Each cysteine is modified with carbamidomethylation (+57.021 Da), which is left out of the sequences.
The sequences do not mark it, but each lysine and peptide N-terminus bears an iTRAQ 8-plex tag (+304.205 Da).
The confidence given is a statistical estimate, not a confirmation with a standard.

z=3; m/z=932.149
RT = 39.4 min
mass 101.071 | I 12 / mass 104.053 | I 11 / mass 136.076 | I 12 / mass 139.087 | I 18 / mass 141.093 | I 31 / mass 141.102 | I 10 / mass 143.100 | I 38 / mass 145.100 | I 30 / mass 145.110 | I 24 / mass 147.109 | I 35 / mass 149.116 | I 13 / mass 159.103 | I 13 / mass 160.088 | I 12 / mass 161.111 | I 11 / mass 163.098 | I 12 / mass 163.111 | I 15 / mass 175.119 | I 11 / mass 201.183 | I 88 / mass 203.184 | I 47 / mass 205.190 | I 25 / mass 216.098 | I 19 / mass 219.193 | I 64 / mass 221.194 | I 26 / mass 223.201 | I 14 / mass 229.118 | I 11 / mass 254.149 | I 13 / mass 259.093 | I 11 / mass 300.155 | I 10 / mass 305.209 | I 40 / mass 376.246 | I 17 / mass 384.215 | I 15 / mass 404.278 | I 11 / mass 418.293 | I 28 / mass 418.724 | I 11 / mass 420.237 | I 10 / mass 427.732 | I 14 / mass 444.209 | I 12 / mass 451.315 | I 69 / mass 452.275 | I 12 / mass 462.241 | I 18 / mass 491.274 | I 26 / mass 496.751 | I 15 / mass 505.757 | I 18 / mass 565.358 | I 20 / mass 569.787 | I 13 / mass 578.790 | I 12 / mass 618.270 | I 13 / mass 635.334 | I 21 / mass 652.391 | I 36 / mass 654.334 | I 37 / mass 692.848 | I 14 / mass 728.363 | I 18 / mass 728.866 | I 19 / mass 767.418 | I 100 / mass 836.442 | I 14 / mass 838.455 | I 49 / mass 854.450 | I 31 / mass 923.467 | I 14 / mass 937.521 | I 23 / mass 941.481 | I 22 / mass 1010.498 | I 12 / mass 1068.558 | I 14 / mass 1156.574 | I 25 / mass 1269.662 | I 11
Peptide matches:
1. GEYLSSSQLDALSAMVADSNK, probability 99%
Modifications: only the fixed ones | Chemical formula: C105[13C]14H196N30[15N]2O42S | Calculated monoisotopic mass: 2793.4316 Da | Matched intensity: 42% | Backbone bonds with an ion: 14 of 20 | Precursor neutral mass: 2793.425 Da | Order not shown by the fragments: G1-E2, S7-Q8, D10-A14
Peak annotations: Imm-Q at 101.071, Imm-M at 104.053, Imm-Y at 136.076, internal-LDA at 300.155, tag ion at 305.209, y4++ at 384.215, internal-SQLD at 444.209, y1 at 451.315, b2 at 491.274, y2 at 565.358, y3 at 652.391, b3 at 654.334, b4 at 767.418, b5-H2O at 836.442, y5 at 838.455, b5 at 854.450, b6-H2O at 923.467, y6 at 937.521, b6 at 941.481, b7-H2O at 1010.498, y7 at 1068.558, b8 at 1156.574, b9 at 1269.662

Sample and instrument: Derived from Microcystis aeruginosa. Experimental condition: strain: FACHB-905; material: cells; medium: BG-11 with varied phosphorus; time: 7 days; mixed conditions: phosphorus 5.4 mg/L (2 replicates), 0.054 mg/L (3 replicates), 0 mg/L (3 replicates); fraction: SCX fraction 5. Enzyme used for proteolysis: trypsin. For these measurements the instrument was Q Exactive HF and fragmentation was done by HCD.